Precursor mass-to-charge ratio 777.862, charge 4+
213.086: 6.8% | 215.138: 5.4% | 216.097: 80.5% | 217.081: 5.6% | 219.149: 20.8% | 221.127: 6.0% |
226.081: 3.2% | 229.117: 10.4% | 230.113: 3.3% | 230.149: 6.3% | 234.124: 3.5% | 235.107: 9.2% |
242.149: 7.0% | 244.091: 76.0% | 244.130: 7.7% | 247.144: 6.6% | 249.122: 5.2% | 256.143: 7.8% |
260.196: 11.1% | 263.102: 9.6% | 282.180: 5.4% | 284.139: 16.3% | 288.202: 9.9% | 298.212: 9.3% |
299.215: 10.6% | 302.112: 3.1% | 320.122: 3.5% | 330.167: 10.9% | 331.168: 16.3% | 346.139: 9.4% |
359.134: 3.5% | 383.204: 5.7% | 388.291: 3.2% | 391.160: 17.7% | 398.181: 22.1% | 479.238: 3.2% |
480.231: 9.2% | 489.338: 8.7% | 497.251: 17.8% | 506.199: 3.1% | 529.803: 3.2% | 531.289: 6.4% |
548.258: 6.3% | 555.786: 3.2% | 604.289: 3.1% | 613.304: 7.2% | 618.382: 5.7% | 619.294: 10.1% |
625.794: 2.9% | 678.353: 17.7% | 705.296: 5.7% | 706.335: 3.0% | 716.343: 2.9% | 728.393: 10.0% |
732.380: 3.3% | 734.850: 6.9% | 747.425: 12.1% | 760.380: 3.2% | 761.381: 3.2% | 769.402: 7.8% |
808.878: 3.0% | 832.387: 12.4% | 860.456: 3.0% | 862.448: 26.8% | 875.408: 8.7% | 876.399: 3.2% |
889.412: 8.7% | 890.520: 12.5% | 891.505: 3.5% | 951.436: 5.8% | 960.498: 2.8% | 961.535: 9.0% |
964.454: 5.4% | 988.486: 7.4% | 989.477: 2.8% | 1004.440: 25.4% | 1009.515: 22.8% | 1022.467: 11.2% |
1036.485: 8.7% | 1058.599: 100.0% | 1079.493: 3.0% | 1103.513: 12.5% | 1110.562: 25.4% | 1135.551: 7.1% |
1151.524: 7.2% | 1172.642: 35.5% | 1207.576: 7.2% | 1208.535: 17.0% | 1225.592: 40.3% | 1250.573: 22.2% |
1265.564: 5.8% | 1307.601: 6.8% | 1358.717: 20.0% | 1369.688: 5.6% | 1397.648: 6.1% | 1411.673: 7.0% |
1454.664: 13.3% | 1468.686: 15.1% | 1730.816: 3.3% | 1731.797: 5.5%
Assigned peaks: 216.10 a2+ | 226.08 b2-H2O+ | 244.09 b2+ | 260.20 y2+ | 320.12 internal-GDF | 359.13 internal-GWD | 388.29 y3+ | 391.16 b3+ | 489.34 y4+ | 506.20 internal-DFGW | 555.79 y9++ | 604.29 y10-H2O++ | 613.30 y10++ | 618.38 y5+ | 706.34 y11++ | 734.85 y12++ | 747.43 y6+ | 862.45 y7+ | 1009.52 y8+ | 1079.49 b9+ | 1110.56 y9+ | 1207.58 y10-H2O+ | 1225.59 y10+ | 1265.56 b11+ | 1411.67 y11+ | 1468.69 y12+
Best candidate: [Carbamidomethyl]-GEFVGDFRNDAIDFGWDTFDEETKLK (prob. 65%); else GE[Carbamidomethyl]FVGDFRNDAIDFGWDTFDEETKLK (prob. 10%)
Precursor neutral mass: 3107.419 Da

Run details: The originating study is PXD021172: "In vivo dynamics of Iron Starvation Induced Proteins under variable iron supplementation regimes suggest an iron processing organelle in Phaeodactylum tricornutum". The sample under study is from Phaeodactylum tricornutum. Experimental condition: material: cells. The protease here was trypsin. The data come from Q Exactive Plus.